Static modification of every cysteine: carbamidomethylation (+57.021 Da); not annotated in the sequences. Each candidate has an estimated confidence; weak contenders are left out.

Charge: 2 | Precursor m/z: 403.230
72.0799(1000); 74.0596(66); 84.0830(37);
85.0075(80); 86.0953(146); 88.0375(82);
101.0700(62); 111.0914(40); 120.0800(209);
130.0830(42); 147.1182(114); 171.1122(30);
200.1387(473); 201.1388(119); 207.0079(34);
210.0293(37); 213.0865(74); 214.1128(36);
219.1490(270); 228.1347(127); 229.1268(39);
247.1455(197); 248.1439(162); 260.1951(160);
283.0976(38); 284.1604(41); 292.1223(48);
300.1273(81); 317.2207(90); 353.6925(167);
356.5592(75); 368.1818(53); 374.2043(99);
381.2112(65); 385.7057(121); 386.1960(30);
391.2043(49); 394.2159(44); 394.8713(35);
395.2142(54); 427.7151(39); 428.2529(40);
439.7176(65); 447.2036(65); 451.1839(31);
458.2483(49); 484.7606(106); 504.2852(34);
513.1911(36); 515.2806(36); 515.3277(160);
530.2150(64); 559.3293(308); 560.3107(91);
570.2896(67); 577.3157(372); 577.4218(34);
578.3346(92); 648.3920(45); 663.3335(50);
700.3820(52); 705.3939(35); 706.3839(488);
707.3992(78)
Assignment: VFNQGLK
Chance of being right: 65%
Interpreted peaks:
m/z 72.08: immonium V
m/z 706.38: y6
m/z 559.33: y5
m/z 219.15: a2
m/z 120.08: immonium F
m/z 247.15: b2
m/z 353.69: y6^2
m/z 260.20: y2
m/z 86.10: immonium L/I
m/z 317.22: y3
m/z 101.07: immonium Q
m/z 428.25: y4-NH3
m/z 171.11: internal-GL

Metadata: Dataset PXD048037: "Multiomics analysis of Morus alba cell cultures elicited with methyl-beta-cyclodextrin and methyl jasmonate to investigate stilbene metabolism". The biological material was derived from Morus alba. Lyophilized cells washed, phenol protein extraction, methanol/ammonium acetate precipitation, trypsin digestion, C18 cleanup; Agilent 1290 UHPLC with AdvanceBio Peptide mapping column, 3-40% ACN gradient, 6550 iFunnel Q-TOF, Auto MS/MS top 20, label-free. Sample details: material: suspension culture cells; extract: total protein, phenol extraction, tryptic digest; time: 24 h. Digestion enzyme: trypsin. Spectra were recorded on 6550 iFunnel Q-TOF LC/MS using CID fragmentation.